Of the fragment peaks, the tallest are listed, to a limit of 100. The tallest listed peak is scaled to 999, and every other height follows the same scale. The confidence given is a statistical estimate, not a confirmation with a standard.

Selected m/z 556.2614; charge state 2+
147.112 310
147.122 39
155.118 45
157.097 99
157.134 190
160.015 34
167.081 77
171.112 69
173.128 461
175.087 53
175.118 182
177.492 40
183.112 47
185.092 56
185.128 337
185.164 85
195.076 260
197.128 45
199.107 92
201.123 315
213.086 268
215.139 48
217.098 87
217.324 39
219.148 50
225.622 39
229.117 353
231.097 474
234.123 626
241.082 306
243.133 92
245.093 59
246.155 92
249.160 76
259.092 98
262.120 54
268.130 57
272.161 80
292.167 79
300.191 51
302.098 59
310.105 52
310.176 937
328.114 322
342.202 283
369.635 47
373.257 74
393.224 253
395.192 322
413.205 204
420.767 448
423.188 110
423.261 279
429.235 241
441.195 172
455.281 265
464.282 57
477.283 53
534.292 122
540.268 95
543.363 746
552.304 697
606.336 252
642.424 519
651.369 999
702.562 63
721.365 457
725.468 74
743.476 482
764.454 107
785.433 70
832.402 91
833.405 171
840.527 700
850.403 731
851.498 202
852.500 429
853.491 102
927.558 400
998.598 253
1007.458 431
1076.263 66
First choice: NFEDNVFAR (high, 99%)
Chemical formula: C49H70N14O16
Monoisotopic mass: 1110.5094 Da
Precursor error: -1.1 ppm
Intensity explained: 15%
Bonds covered: 6 of 8
Organism: Bdellovibrio bacteriovorus
Neutral mass: 1110.508 Da
Labelled peaks: 850.403 = y7; 234.123 = a2; 721.365 = y6; 393.224 = y3; 606.336 = y5; 175.118 = y1; 246.155 = y2; 832.402 = y7-H2O; 245.093 = b2-NH3; 262.120 = b2
Apparently also in the isolation window: LASPTVGLVVR (2+), giving 185.128 = b2; 272.161 = b3; 373.257 = y3; 543.363 = y5; 642.424 = y6; 743.476 = y7; 840.527 = y8; 927.558 = y9; 998.598 = y10

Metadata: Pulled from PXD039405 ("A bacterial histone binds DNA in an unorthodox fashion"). Sample details: organism: Bdellovibrio bacteriovorus; material: cells; extract: whole cell extract; method: Q Exactive, HCD, 120 min gradient. Digest: trypsin. Precursor fragmentation: HCD.